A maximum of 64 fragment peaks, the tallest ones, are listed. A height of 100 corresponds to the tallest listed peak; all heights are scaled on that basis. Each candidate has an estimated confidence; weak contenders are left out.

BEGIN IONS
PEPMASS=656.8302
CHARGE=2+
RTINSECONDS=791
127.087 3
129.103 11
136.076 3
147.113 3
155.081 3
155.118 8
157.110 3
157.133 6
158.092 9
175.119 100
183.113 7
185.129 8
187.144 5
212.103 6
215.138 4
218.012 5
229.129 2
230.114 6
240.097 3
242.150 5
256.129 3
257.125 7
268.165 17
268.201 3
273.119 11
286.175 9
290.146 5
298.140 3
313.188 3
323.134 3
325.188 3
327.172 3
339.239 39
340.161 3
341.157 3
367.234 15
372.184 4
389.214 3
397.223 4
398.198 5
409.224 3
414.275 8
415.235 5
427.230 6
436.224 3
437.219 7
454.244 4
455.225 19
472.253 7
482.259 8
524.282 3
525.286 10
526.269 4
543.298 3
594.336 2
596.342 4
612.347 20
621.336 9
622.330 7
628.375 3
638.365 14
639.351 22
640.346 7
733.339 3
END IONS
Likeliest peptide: VGPGPTASAAAEER (possible, 55%) / PERAGNRNQDR (unlikely, 10%)
More than one sequence is compatible with the scan.
Marked peaks (top candidate):
- 129.10: a2
- 157.11: y1-H2O
- 158.09: y1-NH3
- 175.12: y1
- 212.10: int GPG
- 230.11: int ASA
- 256.13: int GPT
- 733.34: y7

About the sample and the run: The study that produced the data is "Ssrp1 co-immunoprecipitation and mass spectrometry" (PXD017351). Sample species: Mus musculus. Sample details: strain: E14 embryonic stem cells; material: cells; treatment: bait: 3HA-Ssrp1; extract: anti-HA immunoprecipitation. The enzyme used for digestion was trypsin. How were the spectra acquired? On Q Exactive, using HCD.